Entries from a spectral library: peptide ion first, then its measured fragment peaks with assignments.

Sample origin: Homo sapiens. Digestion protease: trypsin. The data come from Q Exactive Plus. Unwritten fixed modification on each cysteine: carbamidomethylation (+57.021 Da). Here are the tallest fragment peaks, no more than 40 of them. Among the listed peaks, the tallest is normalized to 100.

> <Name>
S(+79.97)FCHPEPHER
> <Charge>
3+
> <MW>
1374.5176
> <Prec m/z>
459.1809
ProductMz Abund annotation
120.0804 15 imm. F
122.0711 32
129.1017 27
136.0616 55
149.0446 10
152.0564 31
161.0923 18
167.0575 34
175.1188 61 y1
189.1020 17
199.1070 25
221.1127 36 y3++
225.0429 34
235.1184 17 int HP
239.0944 34
269.6396 100 y4++
286.1197 44
299.0612 40
304.1619 37 y2
320.1712 20
361.1966 20
379.2102 33
382.6869 20 y6++
409.7153 45
418.7173 25
420.5160 10
426.5193 45 precursor-H3PO4+++
441.2185 63 y3
451.2149 11 y7++
486.1919 47
499.3233 24
514.1824 39 b4-H3PO4
538.2717 93 y4
600.3363 32
627.3837 22
697.3501 35
712.2877 25
728.4297 10
740.2787 44 b6-H3PO4
764.3671 76 y6
Confidence in the match: 99%

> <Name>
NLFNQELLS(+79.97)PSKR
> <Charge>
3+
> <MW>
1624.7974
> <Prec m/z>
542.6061
ProductMz Abund annotation
120.0808 46 imm. F
129.1023 4
136.0664 4
138.0910 8
141.1017 10
152.0564 6
155.1175 18
175.1187 20 y1
183.1128 28
200.1387 100 a2
226.0815 8
228.1334 15 b2
243.1086 9 int NQ
244.1523 4 y4++
262.1176 8 int FN
278.6631 9 y5-H3PO4++
335.2050 4 y6-H3PO4++
355.1229 7
372.1501 10 int NQE
375.2005 7 b3
390.2462 7 y3
447.2632 8
487.2974 39 y4
502.7780 4
511.2914 11
511.7875 26
556.3176 24 y5-H3PO4
559.7955 19
568.8055 8
577.3171 24 y10-H3PO4++
642.3412 11
650.8531 41 y11-H3PO4++
654.2947 9 y5
655.8448 6
669.4036 56 y6-H3PO4
712.3860 21
782.4879 41 y7-H3PO4
893.5289 5
911.5312 34 y8-H3PO4
1039.5867 12 y9-H3PO4
Confidence in the match: 99%